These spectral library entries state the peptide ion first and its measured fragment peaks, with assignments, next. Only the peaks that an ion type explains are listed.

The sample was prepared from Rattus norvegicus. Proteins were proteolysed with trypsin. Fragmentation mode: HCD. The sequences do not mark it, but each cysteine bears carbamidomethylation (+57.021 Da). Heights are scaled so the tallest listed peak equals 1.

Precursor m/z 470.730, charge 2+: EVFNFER
mz:102.055 int:0.086 <a1>; mz:120.081 int:1.000 <F immonium>;
mz:175.118 int:0.182 <y1>; mz:201.123 int:0.719 <a2>;
mz:211.107 int:0.106 <b2-H2O>; mz:229.118 int:0.125 <b2>;
mz:234.123 int:0.019 <int FN-CO>; mz:262.117 int:0.129 <int FN>;
mz:283.140 int:0.019 <y4(2+)>; mz:304.161 int:0.138 <y2>;
mz:348.159 int:0.172 <y5-NH3(2+)>; mz:356.672 int:0.098 <y5(2+)>;
mz:451.229 int:0.375 <y3>; mz:548.243 int:0.171 <y4-NH3>;
mz:565.270 int:0.446 <y4>; mz:695.311 int:0.119 <y5-NH3>;
mz:712.337 int:0.908 <y5>
Est. probability: 99%